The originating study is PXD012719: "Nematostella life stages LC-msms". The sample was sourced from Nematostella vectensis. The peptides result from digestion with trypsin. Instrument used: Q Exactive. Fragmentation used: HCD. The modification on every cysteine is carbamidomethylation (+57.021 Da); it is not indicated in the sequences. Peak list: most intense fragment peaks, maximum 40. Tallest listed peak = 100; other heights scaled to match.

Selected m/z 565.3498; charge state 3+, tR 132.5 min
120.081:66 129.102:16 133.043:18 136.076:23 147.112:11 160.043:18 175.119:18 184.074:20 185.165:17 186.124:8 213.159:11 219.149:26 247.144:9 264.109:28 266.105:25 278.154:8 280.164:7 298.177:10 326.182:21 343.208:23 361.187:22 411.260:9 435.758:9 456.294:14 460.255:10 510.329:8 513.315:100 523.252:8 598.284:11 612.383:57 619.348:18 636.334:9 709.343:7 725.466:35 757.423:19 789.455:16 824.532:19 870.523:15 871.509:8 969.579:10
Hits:
1) FVNVPTVIVLVGLPAR | 0.99
PTMs: none
Precursor error: -0.9 ppm
Explained intensity: 65%
Protein's organism: Nematostella vectensis
Measured neutral mass: 1693.028 Da
Fragment ions: 120.081 (immonium F), 175.119 (y1+), 185.165 (VI-CO internal), 213.159 (VI internal), 219.149 (a2+), 247.144 (b2+), 280.164 (VPT-H2O internal), 298.177 (VPT internal), 326.182 (y3-NH3+), 343.208 (y3+), 361.187 (b3+), 411.260 (PTVI internal), 456.294 (y4+), 460.255 (b4+), 510.329 (y10-NH3++), 513.315 (y5+), 612.383 (y6+), 725.466 (y7+), 757.423 (b7+), 824.532 (y8+), 969.579 (b9+)